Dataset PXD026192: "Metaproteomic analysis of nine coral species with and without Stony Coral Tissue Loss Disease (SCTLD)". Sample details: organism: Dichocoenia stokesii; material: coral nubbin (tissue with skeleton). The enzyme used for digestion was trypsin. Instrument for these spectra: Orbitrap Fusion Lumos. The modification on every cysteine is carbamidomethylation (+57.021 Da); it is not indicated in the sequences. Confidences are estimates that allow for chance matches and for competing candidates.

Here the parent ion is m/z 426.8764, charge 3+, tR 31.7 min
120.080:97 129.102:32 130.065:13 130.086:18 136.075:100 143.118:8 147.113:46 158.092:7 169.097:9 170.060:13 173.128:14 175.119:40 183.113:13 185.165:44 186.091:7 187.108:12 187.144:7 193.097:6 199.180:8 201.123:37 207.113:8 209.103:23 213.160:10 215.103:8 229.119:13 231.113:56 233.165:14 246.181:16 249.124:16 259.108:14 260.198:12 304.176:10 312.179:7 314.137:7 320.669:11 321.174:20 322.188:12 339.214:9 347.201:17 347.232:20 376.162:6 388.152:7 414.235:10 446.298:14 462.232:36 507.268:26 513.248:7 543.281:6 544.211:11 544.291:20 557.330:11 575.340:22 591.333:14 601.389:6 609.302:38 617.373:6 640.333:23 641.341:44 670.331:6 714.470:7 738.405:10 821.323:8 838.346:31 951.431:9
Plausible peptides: {"HALQGYFDTAR": "probable, 90%"}
PTMs: none
Elemental formula: C57H83N17O17
Cleavages seen: 7 of 10
Observed mass: 1277.607 Da
Residues whose order the peaks leave open: H1-A2, Q4-G5, T9-A10
Labelled peaks:
imm(F): 120.08
imm(Y): 136.08
y1-NH3: 158.09
y1: 175.12
b2: 209.10
b3-H2O: 304.18
b3: 322.19
y3: 347.20
y4: 462.23
b5: 507.27
y5: 609.30
b6: 670.33